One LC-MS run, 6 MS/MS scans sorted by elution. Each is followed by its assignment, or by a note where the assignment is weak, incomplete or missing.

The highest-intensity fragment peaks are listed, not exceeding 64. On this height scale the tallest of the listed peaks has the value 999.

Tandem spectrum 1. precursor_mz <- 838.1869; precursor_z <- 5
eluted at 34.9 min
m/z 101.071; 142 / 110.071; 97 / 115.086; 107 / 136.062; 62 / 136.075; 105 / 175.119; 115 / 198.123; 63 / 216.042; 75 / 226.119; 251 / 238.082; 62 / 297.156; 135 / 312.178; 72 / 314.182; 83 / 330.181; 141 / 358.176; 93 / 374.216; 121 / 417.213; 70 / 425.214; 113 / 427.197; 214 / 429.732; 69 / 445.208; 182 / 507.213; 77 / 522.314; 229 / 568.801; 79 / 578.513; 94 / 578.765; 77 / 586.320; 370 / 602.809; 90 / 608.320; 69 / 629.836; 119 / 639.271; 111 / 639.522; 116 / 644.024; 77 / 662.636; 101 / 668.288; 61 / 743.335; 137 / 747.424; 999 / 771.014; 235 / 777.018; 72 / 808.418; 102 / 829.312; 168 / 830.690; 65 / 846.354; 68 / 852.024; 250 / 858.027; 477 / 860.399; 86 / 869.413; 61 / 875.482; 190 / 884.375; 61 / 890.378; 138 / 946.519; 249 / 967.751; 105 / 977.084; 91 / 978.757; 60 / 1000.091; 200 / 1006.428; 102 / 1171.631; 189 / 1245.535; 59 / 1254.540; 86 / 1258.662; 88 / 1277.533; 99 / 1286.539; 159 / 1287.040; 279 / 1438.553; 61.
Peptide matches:
#1 [TMTpro]-SSEPVREDSSGM[Oxidation]HHENQTY[Phospho]PPYSPQAQPQPIHR (confidence 0.95)
Modified residues: a TMTpro tag on the N-terminus, oxidation on M12 and phosphorylation on Y19
Error: +1.3 ppm
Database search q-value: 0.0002
Assigned peaks:
101.07 → immonium Q
110.07 → immonium H
136.08 → immonium Y
175.12 → y1
198.12 → internal PQ-CO
216.04 → immonium Y(ph)
226.12 → internal PQ
297.16 → internal PQA
312.18 → y2
358.18 → internal PPY
374.22 → y6++
425.21 → internal PQAQ
429.73 → y7-NH3++
445.21 → internal PPYS
522.31 → y4
586.32 → y10++
602.81 → b8++
608.32 → b3
629.84 → y11++
662.64 → b15+++
743.34 → b17+++
747.42 → y6
777.02 → b18+++
808.42 → y14++
858.03 → b19+++
860.40 → b13++
875.48 → y7
890.38 → b20+++
946.52 → y8
977.08 → b22+++
1171.63 → y10
1258.66 → y11
1277.53 → b19-H2O++
1286.54 → b19++
1287.04 → b19++ 13C

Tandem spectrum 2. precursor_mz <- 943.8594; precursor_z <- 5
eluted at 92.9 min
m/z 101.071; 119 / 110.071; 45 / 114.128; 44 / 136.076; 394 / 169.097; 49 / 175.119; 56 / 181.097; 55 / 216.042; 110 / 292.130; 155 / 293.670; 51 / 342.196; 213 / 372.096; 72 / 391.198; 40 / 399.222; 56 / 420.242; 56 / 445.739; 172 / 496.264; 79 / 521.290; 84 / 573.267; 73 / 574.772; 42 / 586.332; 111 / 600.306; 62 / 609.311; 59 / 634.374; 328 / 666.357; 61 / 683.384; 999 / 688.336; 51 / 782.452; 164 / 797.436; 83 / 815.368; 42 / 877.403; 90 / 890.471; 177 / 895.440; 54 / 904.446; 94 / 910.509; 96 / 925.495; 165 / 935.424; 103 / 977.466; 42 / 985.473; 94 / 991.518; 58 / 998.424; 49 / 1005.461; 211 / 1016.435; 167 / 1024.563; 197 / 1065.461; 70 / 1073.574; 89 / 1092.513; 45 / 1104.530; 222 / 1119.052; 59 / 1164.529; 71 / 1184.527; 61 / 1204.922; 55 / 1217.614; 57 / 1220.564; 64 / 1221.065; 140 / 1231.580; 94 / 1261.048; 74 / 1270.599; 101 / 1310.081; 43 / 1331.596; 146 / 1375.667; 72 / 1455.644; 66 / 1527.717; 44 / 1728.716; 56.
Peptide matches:
#1 [TMTpro]-DTIYQVPPSY[Phospho]QNQGIYQVPTGHGTQEQEVYQVPPSVQR (confidence 0.40)
#2 [TMTpro]-DTIYQVPPSYQNQGIY[Phospho]QVPTGHGTQEQEVYQVPPSVQR (confidence 0.35)
#3 [TMTpro]-DTIY[Phospho]QVPPSYQNQGIYQVPTGHGTQEQEVYQVPPSVQR (confidence 0.10)
Assigned peaks for the leading candidate:
101.07 → immonium Q
110.07 → immonium H
136.08 → immonium Y
175.12 → y1
216.04 → immonium Y(ph)
292.13 → internal YQ
293.67 → y5++
342.20 → y6++
372.10 → internal Y[Phospho]Q
391.20 → internal YQV
420.24 → b1
521.29 → b2
586.33 → y5
634.37 → b3
666.36 → y6-NH3
683.38 → y6
782.45 → y7
797.44 → b4
910.51 → y8
925.50 → b5
1024.56 → b6
1073.57 → y9
1119.05 → y20++

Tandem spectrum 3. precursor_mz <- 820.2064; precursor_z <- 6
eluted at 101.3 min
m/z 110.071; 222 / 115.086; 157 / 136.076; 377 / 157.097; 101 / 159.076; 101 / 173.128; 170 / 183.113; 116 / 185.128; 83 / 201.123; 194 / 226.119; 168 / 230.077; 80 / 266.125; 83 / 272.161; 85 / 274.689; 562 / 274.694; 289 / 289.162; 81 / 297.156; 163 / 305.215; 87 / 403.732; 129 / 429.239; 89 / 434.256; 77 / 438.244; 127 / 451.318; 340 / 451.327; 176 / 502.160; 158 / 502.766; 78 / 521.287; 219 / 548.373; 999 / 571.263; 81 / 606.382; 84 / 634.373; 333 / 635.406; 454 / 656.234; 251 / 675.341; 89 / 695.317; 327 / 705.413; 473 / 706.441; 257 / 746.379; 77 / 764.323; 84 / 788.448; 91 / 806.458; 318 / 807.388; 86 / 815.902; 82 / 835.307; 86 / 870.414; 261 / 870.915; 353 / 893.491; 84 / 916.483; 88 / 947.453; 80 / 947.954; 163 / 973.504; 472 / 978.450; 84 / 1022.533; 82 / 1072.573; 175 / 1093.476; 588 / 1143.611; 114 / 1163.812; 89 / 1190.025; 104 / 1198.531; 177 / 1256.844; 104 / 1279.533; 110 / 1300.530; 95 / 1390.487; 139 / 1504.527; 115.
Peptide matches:
#1 [TMTpro]-ESLATSEM[Oxidation]SAFHQPGPC[Carbamidomethyl]EDPSC[Carbamidomethyl]LTHGDYY[Phospho]DNLSLASPK[TMTpro] (confidence 0.45)
#2 [TMTpro]-ESLATSEM[Oxidation]SAFHQPGPC[Carbamidomethyl]EDPSC[Carbamidomethyl]LTHGDY[Phospho]YDNLSLASPK[TMTpro] (confidence 0.35)
Assigned peaks for the leading candidate:
110.07 → immonium H
136.08 → immonium Y
159.08 → internal SA
173.13 → internal SL-CO
183.11 → internal SL-H2O
185.13 → internal LA
201.12 → internal SL
226.12 → internal QP
230.08 → internal DN
266.13 → internal HQ
272.16 → internal SLA
274.69 → y2++
305.22 → whole tag
434.26 → b1
451.32 → y1
502.16 → internal PC[Carbamidomethyl]ED
521.29 → b2
548.37 → y2
606.38 → a3
634.37 → b3
635.41 → y3
656.23 → internal PGPC[Carbamidomethyl]ED
705.41 → b4
706.44 → y4
746.38 → y10++
788.45 → b5-H2O
806.46 → b5
870.41 → b13++
870.92 → b13++ 13C
893.49 → b6
947.45 → b15++
947.95 → b15++ 13C
1022.53 → b7

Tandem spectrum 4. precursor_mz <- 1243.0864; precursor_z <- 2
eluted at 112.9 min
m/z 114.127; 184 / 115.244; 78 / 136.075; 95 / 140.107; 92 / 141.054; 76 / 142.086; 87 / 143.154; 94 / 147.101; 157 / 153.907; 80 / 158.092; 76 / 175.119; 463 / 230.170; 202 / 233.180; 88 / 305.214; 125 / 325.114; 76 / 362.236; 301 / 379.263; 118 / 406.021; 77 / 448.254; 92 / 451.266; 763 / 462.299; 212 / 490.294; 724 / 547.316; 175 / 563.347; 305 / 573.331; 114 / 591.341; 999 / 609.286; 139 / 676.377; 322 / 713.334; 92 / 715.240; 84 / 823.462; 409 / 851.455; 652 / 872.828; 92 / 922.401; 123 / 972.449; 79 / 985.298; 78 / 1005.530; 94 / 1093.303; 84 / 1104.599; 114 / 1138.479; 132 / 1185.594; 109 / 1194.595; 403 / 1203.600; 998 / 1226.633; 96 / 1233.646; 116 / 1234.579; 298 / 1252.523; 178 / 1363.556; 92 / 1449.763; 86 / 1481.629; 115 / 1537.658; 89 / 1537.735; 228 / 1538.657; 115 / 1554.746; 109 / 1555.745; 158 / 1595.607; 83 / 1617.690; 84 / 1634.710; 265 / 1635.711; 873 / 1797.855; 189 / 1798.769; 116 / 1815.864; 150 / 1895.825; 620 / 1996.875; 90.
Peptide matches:
#1 [TMTpro]-GQTPYPGVENSEIY[Phospho]DYLR (confidence 0.98)
Modified residues: a TMTpro tag on the N-terminus and phosphorylation on Y14
Error: +1.9 ppm
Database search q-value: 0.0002
Assigned peaks:
136.08 → immonium Y
158.09 → y1-NH3
175.12 → y1
305.21 → whole tag
362.24 → b1
451.27 → y3
462.30 → a2
490.29 → b2
563.35 → a3
573.33 → b3-H2O
591.34 → b3
823.46 → a5
851.46 → b5
922.40 → y6
1005.53 → b7
1104.60 → b8
1138.48 → y8
1233.65 → b9
1234.58 → precursor-NH3++
1252.52 → y9
1363.56 → y10-H2O
1537.66 → y12
1538.66 → y12 13C
1617.69 → y13-NH3
1634.71 → y13

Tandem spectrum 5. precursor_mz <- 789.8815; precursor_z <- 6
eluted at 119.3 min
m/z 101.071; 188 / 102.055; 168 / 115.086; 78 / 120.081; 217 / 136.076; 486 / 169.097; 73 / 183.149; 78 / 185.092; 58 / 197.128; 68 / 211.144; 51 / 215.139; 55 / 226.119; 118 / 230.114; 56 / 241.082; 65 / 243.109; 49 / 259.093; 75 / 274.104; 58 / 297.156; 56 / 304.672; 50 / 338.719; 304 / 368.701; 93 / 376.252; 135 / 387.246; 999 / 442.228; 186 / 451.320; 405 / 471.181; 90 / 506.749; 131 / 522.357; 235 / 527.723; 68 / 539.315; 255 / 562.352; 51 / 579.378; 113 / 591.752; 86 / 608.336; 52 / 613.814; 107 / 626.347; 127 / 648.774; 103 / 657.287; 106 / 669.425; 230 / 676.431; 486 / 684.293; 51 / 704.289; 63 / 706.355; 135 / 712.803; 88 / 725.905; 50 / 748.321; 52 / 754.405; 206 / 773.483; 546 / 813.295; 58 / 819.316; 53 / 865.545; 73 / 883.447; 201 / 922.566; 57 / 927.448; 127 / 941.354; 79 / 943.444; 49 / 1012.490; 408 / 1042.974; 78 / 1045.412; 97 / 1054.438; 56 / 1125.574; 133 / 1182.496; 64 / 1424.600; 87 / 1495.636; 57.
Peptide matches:
#1 [TMTpro]-AYSQEEITQGFEETGDTLYAPY[Phospho]STHFQLQNQPPQK[TMTpro] (confidence 0.40)
#2 [TMTpro]-AYSQEEITQGFEETGDTLY[Phospho]APYSTHFQLQNQPPQK[TMTpro] (confidence 0.35)
Assigned peaks for the leading candidate:
101.07 → immonium Q
102.06 → immonium E
120.08 → immonium F
136.08 → immonium Y
169.10 → internal AP
197.13 → internal IT-H2O
215.14 → internal IT
226.12 → internal QP
230.11 → internal TQ
241.08 → internal EE-H2O
243.11 → internal QN
259.09 → internal EE
274.10 → internal TGD
338.72 → y3++
376.25 → b1
387.25 → y4++
451.32 → y1
539.32 → b2
562.35 → y2-NH3
579.38 → y2
608.34 → b3-H2O
626.35 → b3
676.43 → y3
754.41 → b4
773.48 → y4
813.30 → internal PY[Phospho]STHF
883.45 → b5
1012.49 → b6
1125.57 → b7

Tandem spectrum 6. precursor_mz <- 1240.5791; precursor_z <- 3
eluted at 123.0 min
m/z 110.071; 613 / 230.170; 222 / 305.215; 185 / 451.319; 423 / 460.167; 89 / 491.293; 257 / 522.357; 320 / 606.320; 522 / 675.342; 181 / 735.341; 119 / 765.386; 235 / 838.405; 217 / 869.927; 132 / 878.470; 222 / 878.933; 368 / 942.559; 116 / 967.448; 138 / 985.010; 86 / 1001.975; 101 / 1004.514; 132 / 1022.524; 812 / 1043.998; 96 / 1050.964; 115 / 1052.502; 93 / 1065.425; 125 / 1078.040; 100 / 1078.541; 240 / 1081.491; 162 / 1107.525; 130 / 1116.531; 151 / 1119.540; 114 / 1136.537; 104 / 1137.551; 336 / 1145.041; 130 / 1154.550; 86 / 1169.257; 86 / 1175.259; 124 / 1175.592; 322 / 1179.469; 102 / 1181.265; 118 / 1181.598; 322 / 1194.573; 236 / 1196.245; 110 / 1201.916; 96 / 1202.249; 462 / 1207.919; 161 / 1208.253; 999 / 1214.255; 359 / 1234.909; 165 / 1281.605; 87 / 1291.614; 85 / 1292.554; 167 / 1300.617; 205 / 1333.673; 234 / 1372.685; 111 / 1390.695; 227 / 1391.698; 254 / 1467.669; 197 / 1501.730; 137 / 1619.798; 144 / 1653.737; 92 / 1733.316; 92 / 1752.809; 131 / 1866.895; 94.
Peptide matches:
#1 [TMTpro]-WDS[Phospho]YENLSADGEVLHTQGPVDGSLY[Phospho]AK[TMTpro] (confidence 0.99)
Modified residues: a TMTpro tag on the N-terminus, phosphorylation on S3, phosphorylation on Y25 and a TMTpro tag on K27
Error: +1.7 ppm
Assigned peaks:
110.07 → immonium H
305.22 → whole tag
451.32 → y1
491.29 → b1
522.36 → y2
606.32 → b2
675.34 → b3-H3PO4
765.39 → y3
838.41 → b4-H3PO4
869.93 → y13-H2O++
878.47 → y4
878.93 → y13++
967.45 → b5-H3PO4
985.01 → y15++
1001.98 → b15-H3PO4++
1004.51 → y6-H2O
1022.52 → y6
1050.96 → b15++
1052.50 → b16-H3PO4++
1065.43 → b5
1078.04 → y17++
1078.54 → y17++ 13C
1081.49 → b6-H3PO4
1116.53 → b17-H3PO4++
1119.54 → y7-H2O
1137.55 → y7
1145.04 → b18-H3PO4++
1179.47 → b6
1194.57 → b7-H3PO4
1207.92 → precursor-H3PO4+++
1234.91 → precursor-NH3+++
1281.61 → b8-H3PO4
1292.55 → b7
1300.62 → b21-H3PO4++
1333.67 → y9
1372.69 → y10-H2O
1390.70 → y10
1391.70 → y10 13C
1467.67 → b10-H3PO4
1501.73 → y11-NH3
1619.80 → y12
1653.74 → b12-H3PO4
1752.81 → b13-H3PO4

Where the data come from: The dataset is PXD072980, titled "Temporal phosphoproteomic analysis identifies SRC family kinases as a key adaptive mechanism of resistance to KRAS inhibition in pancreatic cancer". Sample organism: Homo sapiens. Sample details: material: pancreatic cancer cells. Protein digestion was performed with trypsin. Spectra were acquired by HCD fragmentation; the instrument was Orbitrap Exploris 480.